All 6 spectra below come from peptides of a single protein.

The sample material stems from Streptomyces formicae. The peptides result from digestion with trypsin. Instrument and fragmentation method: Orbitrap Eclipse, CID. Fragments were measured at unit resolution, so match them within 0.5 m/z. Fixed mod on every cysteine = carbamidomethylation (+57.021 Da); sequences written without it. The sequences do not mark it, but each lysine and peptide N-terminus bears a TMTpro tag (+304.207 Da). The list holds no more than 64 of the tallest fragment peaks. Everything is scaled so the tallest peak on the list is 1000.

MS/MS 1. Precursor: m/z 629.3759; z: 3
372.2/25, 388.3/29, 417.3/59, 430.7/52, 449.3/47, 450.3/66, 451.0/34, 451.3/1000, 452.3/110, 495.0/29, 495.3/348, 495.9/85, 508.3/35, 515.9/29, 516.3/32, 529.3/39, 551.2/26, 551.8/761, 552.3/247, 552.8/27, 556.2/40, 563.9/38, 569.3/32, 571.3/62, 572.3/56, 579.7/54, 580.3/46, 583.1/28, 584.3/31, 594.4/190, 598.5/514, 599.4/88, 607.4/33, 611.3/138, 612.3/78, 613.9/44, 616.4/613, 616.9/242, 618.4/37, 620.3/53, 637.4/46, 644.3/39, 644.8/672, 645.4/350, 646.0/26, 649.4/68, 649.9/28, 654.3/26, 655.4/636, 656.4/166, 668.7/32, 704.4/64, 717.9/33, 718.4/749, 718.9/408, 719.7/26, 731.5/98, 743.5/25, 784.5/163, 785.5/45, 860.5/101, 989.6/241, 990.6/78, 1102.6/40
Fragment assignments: 451.3: y1, 551.8: b7++, 718.4: b10++, 644.8: b9++, 655.4: y3, 616.4: b8++, 598.5: y2, 495.3: b6++, 989.6: b6, 656.4: y3 iso1, 784.5: y4, 452.3: y1 iso1, 860.5: b5, 731.5: b4, 599.4: y2 iso1, 990.6: b6 iso1, 430.7: b5++, 449.3: y5++, 637.4: y3-H2O, 785.5: y4 iso1, 1102.6: b7, 618.4: b3
Candidate sequences:
1. VLTIEELEGFK, probability 0.99

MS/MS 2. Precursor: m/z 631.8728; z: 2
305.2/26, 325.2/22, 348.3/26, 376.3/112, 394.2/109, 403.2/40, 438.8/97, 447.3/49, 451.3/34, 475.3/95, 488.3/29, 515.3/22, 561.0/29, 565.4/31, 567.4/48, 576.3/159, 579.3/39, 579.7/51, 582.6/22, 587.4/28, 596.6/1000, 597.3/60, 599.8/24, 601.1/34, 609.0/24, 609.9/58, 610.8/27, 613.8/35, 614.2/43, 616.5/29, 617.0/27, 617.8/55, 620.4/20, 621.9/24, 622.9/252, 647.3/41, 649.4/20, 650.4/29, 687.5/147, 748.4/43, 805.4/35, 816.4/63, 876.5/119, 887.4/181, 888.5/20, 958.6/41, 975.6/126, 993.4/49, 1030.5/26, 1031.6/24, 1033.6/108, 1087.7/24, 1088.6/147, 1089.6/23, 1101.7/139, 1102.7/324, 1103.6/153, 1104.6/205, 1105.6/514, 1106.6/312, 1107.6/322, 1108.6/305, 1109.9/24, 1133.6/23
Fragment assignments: 622.9: precursor-H2O++, 887.4: y9, 576.3: b3, 1088.6: b9, 687.5: y7, 975.6: b8, 876.5: b7, 376.3: b1, 816.4: y8, 447.3: b2, 748.4: b5, 647.3: b4, 805.4: b6, 348.3: a1, 1089.6: b9 iso1, 515.3: y5, 888.5: y9 iso1
Candidate sequences:
1. AAEATGAVLR, probability 0.99

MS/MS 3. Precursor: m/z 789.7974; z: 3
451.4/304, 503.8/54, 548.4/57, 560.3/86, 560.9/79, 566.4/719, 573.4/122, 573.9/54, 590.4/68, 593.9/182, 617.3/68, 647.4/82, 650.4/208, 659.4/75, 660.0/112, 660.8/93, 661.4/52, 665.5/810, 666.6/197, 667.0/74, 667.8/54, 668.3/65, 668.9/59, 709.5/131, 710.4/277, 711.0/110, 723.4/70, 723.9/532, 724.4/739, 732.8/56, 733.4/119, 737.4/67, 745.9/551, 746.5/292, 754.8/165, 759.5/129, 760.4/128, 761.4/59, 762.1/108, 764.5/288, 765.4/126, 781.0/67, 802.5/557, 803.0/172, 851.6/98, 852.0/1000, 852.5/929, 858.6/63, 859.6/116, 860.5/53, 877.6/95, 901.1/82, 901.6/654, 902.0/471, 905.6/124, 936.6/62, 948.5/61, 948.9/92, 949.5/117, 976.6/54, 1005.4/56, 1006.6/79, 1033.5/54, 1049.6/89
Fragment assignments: 852.0: b14++, 665.5: y3, 566.4: y2, 901.6: b15++, 802.5: b13++, 745.9: b12++, 451.4: y1, 764.5: y4, 710.4: b11++, 666.6: y3 iso1, 709.5: b4, 765.4: y4 iso1, 905.6: b6, 859.6: y5-H2O, 877.6: y5, 647.4: y3-H2O, 548.4: y2-H2O, 976.6: b7
Candidate sequences:
1. ISGFPVATQDVALVVDK, probability 0.99

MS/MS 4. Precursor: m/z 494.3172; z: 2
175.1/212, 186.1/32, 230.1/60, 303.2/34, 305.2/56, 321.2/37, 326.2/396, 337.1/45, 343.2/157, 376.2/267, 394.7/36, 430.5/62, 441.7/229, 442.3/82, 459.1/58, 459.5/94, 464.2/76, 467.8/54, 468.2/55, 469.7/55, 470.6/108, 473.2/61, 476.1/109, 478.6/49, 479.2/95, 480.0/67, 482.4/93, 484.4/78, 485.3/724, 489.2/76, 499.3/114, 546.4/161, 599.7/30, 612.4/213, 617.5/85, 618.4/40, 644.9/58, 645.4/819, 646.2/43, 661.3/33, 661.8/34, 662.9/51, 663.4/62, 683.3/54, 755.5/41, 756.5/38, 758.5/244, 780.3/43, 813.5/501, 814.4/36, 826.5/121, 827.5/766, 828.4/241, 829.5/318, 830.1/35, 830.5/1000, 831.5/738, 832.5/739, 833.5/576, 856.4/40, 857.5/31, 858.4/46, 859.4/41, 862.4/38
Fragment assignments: 645.4: b4, 485.3: precursor-H2O++, 813.5: b6, 326.2: y3-NH3, 376.2: b1, 612.4: y6, 175.1: y1, 546.4: b3, 343.2: y3, 499.3: y5, 617.5: a4, 442.3: y4, 646.2: b4 iso1, 814.4: b6 iso1
Candidate sequences:
1. ALGVPAR, probability 0.95

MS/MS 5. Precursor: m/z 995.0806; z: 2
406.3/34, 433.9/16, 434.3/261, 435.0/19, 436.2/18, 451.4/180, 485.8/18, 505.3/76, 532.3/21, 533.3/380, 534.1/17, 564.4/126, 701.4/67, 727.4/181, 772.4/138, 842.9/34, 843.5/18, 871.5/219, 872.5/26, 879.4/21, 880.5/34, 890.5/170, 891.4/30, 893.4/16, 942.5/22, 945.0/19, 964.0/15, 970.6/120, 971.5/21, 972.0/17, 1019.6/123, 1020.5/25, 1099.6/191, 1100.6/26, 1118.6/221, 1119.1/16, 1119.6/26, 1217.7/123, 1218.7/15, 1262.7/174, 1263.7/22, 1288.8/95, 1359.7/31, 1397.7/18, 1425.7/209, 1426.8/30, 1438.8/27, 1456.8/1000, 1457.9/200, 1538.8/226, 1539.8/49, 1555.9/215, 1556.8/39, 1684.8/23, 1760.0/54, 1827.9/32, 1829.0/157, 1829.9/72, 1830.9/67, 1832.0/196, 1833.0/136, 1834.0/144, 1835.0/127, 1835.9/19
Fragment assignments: 1456.8: y10, 533.3: b2, 434.3: b1, 1538.8: b11, 1118.6: y6, 871.5: b6, 1555.9: y11, 1425.7: b10, 1457.9: y10 iso1, 1099.6: b8, 727.4: y3, 451.4: y1, 1262.7: b9, 890.5: y4, 772.4: b5, 564.4: y2, 1019.6: y5, 1217.7: y7, 970.6: b7, 1288.8: y8, 505.3: a2, 701.4: b4, 1539.8: b11 iso1, 1556.8: y11 iso1, 406.3: a1, 1359.7: y9, 891.4: y4 iso1, 1426.8: b10 iso1, 1438.8: y10-H2O, 1020.5: y5 iso1, 1263.7: b9 iso1, 942.5: a7, 971.5: b7 iso1, 1218.7: y7 iso1
Candidate sequences:
1. EVPAAVVEYYLK, probability 0.99

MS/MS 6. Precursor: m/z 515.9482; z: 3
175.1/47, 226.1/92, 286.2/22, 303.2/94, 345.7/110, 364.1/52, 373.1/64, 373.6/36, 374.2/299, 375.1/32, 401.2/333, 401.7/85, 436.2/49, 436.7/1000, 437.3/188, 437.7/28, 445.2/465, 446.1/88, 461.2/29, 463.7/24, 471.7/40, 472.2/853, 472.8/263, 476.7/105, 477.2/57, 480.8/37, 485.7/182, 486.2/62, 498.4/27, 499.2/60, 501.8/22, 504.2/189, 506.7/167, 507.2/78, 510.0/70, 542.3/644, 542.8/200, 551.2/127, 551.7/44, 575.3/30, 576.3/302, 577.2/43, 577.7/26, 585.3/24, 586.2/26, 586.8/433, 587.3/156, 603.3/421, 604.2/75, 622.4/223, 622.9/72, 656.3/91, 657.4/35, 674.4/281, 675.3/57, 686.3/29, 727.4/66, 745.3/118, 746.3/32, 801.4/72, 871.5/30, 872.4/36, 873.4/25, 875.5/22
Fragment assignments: 436.7: b6++, 472.2: b7++, 542.3: b9-H2O++, 445.2: y4, 586.8: b10++, 603.3: y6, 401.2: b5++, 576.3: b3, 374.2: y3, 674.4: y7, 622.4: b11++, 485.7: y10++, 506.7: b8-H2O++, 551.2: b9++, 745.3: y8, 476.7: y10-H2O++, 303.2: y2, 656.3: y7-H2O or b4-NH3, 446.1: y4 iso1, 604.2: y6 iso1, 801.4: b5, 373.1: y8++, 499.2: y5-NH3, 675.3: y7 iso1, 175.1: y1, 577.2: b3 iso1, 872.4: b6, 375.1: y3 iso1, 746.3: y8 iso1, 461.2: b2, 686.3: b12++, 585.3: y6-H2O, 286.2: y2-NH3
Candidate sequences:
1. GVDPQAASAAAQR, probability 0.99

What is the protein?
Phenylalanine--tRNA ligase beta subunit (pheT, A0A291Q3X9).

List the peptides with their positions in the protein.
VLTIEELEGFK (53-63), GVDPQAASAAAQR (378-390), ALGVPAR (711-717), ISGFPVATQDVALVVDK (741-757), EVPAAVVEYYLK (758-769), AAEATGAVLR (826-835).

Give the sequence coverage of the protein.
A total of 70 of 837 residues (8%).